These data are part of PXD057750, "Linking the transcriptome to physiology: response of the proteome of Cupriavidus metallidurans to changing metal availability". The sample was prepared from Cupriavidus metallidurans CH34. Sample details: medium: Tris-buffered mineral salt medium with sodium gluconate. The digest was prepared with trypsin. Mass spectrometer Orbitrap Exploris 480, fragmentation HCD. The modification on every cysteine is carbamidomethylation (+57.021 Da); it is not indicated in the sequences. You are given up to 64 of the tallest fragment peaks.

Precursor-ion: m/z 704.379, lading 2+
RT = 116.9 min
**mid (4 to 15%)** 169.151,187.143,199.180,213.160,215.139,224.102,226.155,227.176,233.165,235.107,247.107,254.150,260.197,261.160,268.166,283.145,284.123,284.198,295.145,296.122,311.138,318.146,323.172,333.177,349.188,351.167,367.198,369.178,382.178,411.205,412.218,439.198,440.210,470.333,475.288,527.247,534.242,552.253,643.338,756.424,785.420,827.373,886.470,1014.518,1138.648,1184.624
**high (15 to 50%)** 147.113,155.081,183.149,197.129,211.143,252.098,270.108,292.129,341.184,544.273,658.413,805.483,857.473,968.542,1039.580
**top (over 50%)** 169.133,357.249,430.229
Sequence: DGPVAYFSTLPIK, probability 99%
Calculated monoisotopic mass: 1406.7446 Da
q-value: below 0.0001
Stretches of unproven order: D1-P3, S8-T9
Fragment matches: 357.249 y3, 270.108 b3, 1039.580 y9, 968.542 y8, 147.113 y1, 805.483 y7, 341.184 a4, 252.098 b3-H2O, 658.413 y6, 440.210 b5, 412.218 a5, 470.333 y4, 369.178 b4, 268.166 internal PVA, 254.150 internal GPV, 1138.648 y10, 260.197 y2, 351.167 b4-H2O, 382.178 internal AYF